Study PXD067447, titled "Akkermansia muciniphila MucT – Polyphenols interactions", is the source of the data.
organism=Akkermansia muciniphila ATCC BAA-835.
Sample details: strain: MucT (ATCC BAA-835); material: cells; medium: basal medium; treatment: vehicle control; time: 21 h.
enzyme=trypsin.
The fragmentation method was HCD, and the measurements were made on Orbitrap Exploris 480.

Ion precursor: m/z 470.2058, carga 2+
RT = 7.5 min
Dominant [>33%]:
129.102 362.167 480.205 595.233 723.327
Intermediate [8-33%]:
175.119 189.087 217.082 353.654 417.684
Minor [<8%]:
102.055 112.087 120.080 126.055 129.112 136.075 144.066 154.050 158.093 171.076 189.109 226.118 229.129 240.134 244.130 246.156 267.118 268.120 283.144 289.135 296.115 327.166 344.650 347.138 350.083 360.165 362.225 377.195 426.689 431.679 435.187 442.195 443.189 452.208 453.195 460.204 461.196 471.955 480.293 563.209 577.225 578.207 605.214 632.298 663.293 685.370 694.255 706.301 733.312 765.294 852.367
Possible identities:
1. SEKDCMAR (prob. 0.99)
Modified residues: none | Chemical formula: C35H62N12O14S2 | Calculated mass: 938.3950 Da | Mass error: +2.2 ppm | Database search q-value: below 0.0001 | Protein match: Tetratricopeptide repeat protein (Amuc_1443, B2UKZ2) | Position in protein: 179-186 | Organism: Akkermansia muciniphila | Measured neutral mass: 938.397 Da | Order taken from the database: none
Assigned peaks: 175.119 -> y1 +R; 246.156 -> y2 +A; 377.195 -> y3 +M; 480.205 -> y4 +C; 595.233 -> y5 +D; 723.327 -> y6 +K; 362.167 -> y6++; 852.367 -> y7 +E; 426.689 -> y7++; 217.082 -> b2 +SE; 460.204 -> b4 +KD; 563.209 -> b5 +C; 694.255 -> b6 +M; 765.294 -> b7 +A; 158.093 -> y1-NH3; 229.129 -> y2-NH3; 577.225 -> y5-H2O; 578.207 -> y5-NH3; 706.301 -> y6-NH3; 353.654 -> y6-NH3++; 417.684 -> y7-H2O++; 327.166 -> b3-H2O; 442.195 -> b4-H2O; 189.087 -> a2; 461.196 -> parent-H2O++; 244.130 -> internal-KD; 347.138 -> internal-KDC; 350.083 -> internal-DCM; 102.055 -> E immonium; 112.087 -> R-NH3 immonium; 129.112 -> R immonium